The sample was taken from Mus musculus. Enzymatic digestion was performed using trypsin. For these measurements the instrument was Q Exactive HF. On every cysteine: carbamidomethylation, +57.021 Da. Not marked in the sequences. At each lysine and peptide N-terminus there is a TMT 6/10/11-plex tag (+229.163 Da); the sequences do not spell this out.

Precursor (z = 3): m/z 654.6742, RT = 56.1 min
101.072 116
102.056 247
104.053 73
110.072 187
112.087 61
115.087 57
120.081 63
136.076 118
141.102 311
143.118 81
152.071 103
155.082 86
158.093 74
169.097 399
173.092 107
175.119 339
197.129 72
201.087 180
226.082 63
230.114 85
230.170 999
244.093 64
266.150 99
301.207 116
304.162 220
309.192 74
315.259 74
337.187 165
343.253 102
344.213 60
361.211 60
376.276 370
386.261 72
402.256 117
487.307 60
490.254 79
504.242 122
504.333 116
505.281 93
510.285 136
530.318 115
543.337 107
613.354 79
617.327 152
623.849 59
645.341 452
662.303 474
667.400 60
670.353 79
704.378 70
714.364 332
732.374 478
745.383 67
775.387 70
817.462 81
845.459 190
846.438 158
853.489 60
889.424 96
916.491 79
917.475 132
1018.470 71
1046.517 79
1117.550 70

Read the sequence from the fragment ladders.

Neutral precursor mass: 1961.001 Da, from m/z 654.6742 at charge 3+.

For the y series, read from the C-terminus and start from water plus a proton (19.018):
y1 175.119: +156.101 = R
y2 304.162: +129.043 = E
y4 504.242: +200.080 = a gap consistent with A + E
y5 617.327: +113.085 = L/I
y6 745.383: +128.056 = Q
y7 846.438: +101.055 = T
y8 917.475: +71.037 = A
y9 1046.517: +129.042 = E
y10 1117.550: +71.033 = A
From the last y ion up to MH+: 844.46 = an unresolved gap

b series, N-terminal end first, starting from the mass of a proton (1.007):
b1 301.207: +300.200 = A with the terminal +229.16
b2 402.256: +101.049 = T
b3 530.318: +128.062 = Q
b4 645.341: +115.023 = D
b5 732.374: +87.033 = S
b6 845.459: +113.085 = L/I
b7 916.491: +71.032 = A

These steps get as far as ATQDSLAEATQL[200.080 Da]ER, leaving the gaps open. L stands for leucine or isoleucine, which have the same mass.

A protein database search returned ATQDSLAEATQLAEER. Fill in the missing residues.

The gap of 200.080 is AE, calculated 200.080.
Whole peptide: calculated 1960.990 Da, measured 1961.001.

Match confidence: 99%
Ions assigned: 101.072 imm(Q), 102.056 imm(E), 112.087 imm(R-NH3), 158.093 y1-NH3, 175.119 y1, 230.170 intact tag, 301.207 b1, 304.162 y2, 402.256 b2, 504.242 y4, 530.318 b3, 617.327 y5, 645.341 b4, 704.378 a5, 714.364 b5-H2O, 732.374 b5, 745.383 y6, 817.462 a6, 845.459 b6, 846.438 y7, 916.491 b7, 917.475 y8, 1046.517 y9, 1117.550 y10